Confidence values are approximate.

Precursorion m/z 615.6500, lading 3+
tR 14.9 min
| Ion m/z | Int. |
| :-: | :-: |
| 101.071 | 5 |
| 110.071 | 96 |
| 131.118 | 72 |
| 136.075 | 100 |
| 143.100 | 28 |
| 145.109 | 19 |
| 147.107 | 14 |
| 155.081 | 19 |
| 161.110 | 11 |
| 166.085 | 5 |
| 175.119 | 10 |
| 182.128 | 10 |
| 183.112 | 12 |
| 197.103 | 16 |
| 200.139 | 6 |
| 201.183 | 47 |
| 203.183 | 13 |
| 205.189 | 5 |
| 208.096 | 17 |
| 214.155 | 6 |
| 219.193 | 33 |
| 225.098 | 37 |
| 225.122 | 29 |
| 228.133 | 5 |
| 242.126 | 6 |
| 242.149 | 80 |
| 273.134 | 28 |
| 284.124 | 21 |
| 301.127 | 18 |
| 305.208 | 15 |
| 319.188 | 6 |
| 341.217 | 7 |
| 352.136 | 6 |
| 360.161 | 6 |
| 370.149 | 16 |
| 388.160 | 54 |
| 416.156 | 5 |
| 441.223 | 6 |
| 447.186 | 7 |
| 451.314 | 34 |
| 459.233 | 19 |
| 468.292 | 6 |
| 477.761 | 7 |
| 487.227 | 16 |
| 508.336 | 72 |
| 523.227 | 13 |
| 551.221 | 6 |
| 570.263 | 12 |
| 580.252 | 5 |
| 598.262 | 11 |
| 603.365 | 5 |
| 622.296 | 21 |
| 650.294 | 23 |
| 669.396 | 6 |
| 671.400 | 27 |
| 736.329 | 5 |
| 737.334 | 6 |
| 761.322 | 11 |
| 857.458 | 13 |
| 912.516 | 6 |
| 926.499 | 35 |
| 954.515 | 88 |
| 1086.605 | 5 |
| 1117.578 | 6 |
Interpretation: IQVYSHYPGEYGK(+304.21)
Chance of being right: 0.90
Mods: an iTRAQ 8-plex tag on K13 | Chemical formula: C79[13C]7H125N20[15N]O24 | Mass error: -7.0 ppm | Share of listed intensity explained: 61% | Bond coverage: 8 of 12 | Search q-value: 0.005
Peaks accounted for: {"101.071": "imm Q", "110.071": "imm H", "136.075": "imm Y", "155.081": "internal PG", "197.103": "internal SH-CO", "200.139": "internal QV-CO", "214.155": "a2", "225.098": "internal SH", "225.122": "b2-NH3", "228.133": "internal QV", "242.149": "b2", "273.134": "internal HY-CO", "284.124": "internal PGE", "301.127": "internal HY", "341.217": "b3", "370.149": "internal YSH-H2O", "388.160": "internal YSH", "447.186": "internal YPGE", "451.314": "y1", "477.761": "y6++", "487.227": "internal VYSH", "508.336": "y2", "551.221": "internal YSHY", "671.400": "y3", "857.458": "y5", "954.515": "y6", "1117.578": "y7"}

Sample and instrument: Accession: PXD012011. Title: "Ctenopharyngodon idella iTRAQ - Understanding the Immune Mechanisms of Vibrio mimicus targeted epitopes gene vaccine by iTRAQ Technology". Organism(s): Ctenopharyngodon idella. Grass carp were immunised with a targeted-epitope gene vaccine against Vibrio mimicus and the host proteome was compared with a control using iTRAQ labelling. The samples were the same as those used for RNA sequencing. Digestion enzyme: trypsin. Spectrometer: Q Exactive.